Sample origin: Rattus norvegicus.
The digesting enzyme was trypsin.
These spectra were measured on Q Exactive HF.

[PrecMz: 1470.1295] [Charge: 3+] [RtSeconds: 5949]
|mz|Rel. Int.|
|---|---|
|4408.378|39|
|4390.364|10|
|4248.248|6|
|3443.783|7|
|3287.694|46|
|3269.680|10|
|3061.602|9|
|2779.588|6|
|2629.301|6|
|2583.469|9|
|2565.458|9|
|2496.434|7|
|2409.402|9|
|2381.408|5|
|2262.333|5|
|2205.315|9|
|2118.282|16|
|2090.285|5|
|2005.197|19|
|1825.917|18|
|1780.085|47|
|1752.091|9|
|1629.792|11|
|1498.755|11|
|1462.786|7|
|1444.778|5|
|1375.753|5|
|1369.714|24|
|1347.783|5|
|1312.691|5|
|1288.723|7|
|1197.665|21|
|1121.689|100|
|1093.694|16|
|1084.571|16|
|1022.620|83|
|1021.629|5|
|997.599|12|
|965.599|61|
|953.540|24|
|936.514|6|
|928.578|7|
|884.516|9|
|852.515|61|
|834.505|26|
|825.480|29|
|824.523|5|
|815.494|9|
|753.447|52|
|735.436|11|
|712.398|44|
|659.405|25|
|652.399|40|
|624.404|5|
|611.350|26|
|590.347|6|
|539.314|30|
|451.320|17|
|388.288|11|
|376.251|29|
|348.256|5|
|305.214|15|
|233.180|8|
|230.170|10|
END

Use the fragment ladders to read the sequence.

Neutral precursor mass: 4407.367 Da, from m/z 1470.1295 at charge 3+.

y series, reading in from the C-terminus, initial value water plus a proton (19.018):
y1 451.320: +432.302 = K(+304.21)
y2 611.350: +160.030 = C(+57.02)
y3 712.398: +101.048 = T
y4 825.480: +113.082 = L/I
y5 953.540: +128.060 = Q
y6 1084.571: +131.031 = M
y7 1197.665: +113.094 = L/I
y8 1312.691: +115.026 = D
y9 1369.714: +57.023 = G
y10 1498.755: +129.041 = E
y11 1629.792: +131.037 = M
y13 1825.917: +196.125 = maybe P + V; order not shown
y(n) 2629.301: +803.384 = residues left unassigned
y(n) 3061.602: +432.301 = K(+304.21)
y(n) 3287.694: +226.092 = maybe E + P; order not shown
y(n) 3443.783: +156.089 = maybe R, or G + V; order not shown
Whole peptide (MH+) minus the last y ion: 964.59 = residues left unassigned

Beginning at a proton (1.007), read the b ions from the N-terminus:
b1 376.251: +375.244 = A with the terminal +304.21
b2 539.314: +163.063 = Y
b3 652.399: +113.085 = L/I
b4 753.447: +101.048 = T
b5 852.515: +99.068 = V
b6 965.599: +113.084 = L/I
b7 1022.620: +57.021 = G
b8 1121.689: +99.069 = V
b10 1347.783: +226.094 = maybe E + P; order not shown
b11 1780.085: +432.302 = K(+304.21)
b13 2005.197: +225.112 = maybe P + Q; order not shown
b14 2118.282: +113.085 = L/I
b15 2205.315: +87.033 = S
b16 2262.333: +57.018 = G
b17 2409.402: +147.069 = F
b18 2496.434: +87.032 = S
b19 2583.469: +87.035 = S
b21 2779.588: +196.119 = maybe P + V; order not shown

Together the steps give [TMTpro]-AYLTVLGV<gap 226.094>K[TMTpro]<gap 225.112>LSGFSS<gap 196.119>MEGDLMQLTC[Carbamidomethyl]K[TMTpro], with each open stretch written as its mass. I and L are not distinguished.

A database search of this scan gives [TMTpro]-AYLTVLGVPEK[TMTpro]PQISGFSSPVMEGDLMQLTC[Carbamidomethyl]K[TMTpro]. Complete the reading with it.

PE weighs 226.095, for the gap of 226.094.
PQ weighs 225.111, for the gap of 225.112.
PV weighs 196.121, for the gap of 196.119.
Whole peptide: calculated 4407.371 Da, measured 4407.367.

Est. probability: 99%
Peak assignments: 305.21 cleaved tag, 348.26 a1, 376.25 b1, 451.32 y1, 539.31 b2, 611.35 y2, 624.40 a3, 652.40 b3, 659.41 PEK[TMTpro] internal, 712.40 y3, 735.44 b4-H2O, 753.45 b4, 824.52 a5, 825.48 y4, 834.51 b5-H2O, 852.52 b5, 884.52 PEK[TMTpro]PQ internal, 936.51 y5-NH3, 953.54 y5, 965.60 b6, 997.60 PEK[TMTpro]PQI internal, 1022.62 b7, 1084.57 y6, 1093.69 a8, 1121.69 b8, 1197.67 y7, 1312.69 y8, 1347.78 b10, 1369.71 y9, 1498.76 y10, 1629.79 y11, 1752.09 a11, 1780.09 b11, 1825.92 y13, 2005.20 b13, 2090.29 a14, 2118.28 b14, 2205.32 b15, 2262.33 b16, 2381.41 a17, 2409.40 b17, 2496.43 b18, 2565.46 b19-H2O, 2583.47 b19, 2629.30 y21, 2779.59 b21, 3061.60 y22, 3269.68 y24-H2O, 3287.69 y24, 3443.78 y26, 4408.38 prec